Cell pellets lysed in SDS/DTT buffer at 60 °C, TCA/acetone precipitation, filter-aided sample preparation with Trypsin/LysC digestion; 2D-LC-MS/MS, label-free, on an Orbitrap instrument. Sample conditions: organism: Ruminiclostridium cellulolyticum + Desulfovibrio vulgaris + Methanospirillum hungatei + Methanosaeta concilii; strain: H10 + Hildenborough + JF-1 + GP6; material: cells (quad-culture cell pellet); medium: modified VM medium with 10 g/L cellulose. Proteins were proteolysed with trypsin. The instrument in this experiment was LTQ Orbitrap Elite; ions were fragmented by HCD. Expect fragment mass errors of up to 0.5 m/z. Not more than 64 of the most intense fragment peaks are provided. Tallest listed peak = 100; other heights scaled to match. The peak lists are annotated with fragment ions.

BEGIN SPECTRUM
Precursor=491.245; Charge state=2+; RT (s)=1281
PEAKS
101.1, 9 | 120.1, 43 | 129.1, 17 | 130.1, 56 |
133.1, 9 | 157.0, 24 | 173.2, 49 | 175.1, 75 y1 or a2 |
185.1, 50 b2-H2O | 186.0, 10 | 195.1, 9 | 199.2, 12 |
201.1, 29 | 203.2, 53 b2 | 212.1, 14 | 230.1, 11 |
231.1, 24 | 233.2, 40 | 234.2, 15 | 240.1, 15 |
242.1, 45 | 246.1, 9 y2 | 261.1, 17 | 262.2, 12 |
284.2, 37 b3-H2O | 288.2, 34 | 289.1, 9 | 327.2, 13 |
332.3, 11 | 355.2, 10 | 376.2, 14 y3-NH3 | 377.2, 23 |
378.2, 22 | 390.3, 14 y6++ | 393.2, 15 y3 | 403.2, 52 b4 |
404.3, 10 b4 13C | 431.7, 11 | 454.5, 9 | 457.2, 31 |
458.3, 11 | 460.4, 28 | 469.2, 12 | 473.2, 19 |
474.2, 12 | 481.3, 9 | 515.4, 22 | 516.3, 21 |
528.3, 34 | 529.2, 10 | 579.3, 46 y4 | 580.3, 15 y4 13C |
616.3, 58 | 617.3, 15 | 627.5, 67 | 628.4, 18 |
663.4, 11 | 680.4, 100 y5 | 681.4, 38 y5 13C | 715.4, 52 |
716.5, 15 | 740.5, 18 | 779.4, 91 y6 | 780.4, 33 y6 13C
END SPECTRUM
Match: TTVTWM[+15.9949]AR (99%)
Modifications: oxidation on M6
Elemental formula: C42H68N12O13S
Theoretical neutral mass: 980.4750 Da
Bonds covered: 5 of 7
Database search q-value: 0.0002
Protein's organism: Ruminiclostridium cellulolyticum
Observed mass: 980.475 Da
Order not fixed by the main ion series: A7-R8